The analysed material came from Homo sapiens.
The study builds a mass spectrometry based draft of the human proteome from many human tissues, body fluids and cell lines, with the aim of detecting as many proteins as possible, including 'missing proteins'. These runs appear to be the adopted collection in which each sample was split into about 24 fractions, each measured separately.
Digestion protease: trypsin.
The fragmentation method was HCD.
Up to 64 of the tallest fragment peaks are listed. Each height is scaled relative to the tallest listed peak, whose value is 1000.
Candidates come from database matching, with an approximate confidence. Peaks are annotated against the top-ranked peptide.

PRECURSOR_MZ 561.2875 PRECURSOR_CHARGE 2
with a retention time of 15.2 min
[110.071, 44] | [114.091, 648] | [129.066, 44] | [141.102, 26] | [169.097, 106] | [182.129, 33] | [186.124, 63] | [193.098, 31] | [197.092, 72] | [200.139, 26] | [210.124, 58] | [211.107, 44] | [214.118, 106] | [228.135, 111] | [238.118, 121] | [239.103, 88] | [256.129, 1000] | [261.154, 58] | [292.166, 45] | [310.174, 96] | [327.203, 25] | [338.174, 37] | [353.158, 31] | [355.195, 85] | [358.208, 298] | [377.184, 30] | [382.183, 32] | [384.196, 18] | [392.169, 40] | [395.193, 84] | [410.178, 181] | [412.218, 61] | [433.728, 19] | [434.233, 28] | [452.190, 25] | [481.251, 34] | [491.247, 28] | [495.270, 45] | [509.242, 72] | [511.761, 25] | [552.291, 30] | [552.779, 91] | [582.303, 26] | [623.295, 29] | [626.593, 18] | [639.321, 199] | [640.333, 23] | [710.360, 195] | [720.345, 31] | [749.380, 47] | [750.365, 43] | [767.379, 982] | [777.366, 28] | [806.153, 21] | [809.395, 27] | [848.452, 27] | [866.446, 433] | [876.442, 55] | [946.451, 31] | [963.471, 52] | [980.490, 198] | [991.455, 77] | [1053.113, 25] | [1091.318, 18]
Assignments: 110.07: Imm-H, 114.09: a1, 129.07: int(GA), 186.12: int(NV-CO), 214.12: int(NV), 228.14: a2, 238.12: b2-H2O, 239.10: b2-NH3, 256.13: b2, 261.15: y2, 327.20: a3, 338.17: b3-NH3, 353.16: int(AGSH), 355.20: b3, 358.21: y3, 384.20: y8^2, 395.19: b4-NH3, 412.22: b4, 433.73: y9^2, 495.27: y4, 552.29: precursor-H2O^2, 552.78: precursor-NH3^2, 582.30: y5, 639.32: y6, 710.36: y7, 767.38: y8, 866.45: y9, 963.47: y10-NH3, 980.49: y10
Call: (ac)-VNVGAGSHPNK 99%
Calculated mass: 1120.5625 Da | Species: Homo sapiens | Neutral mass: 1120.560 Da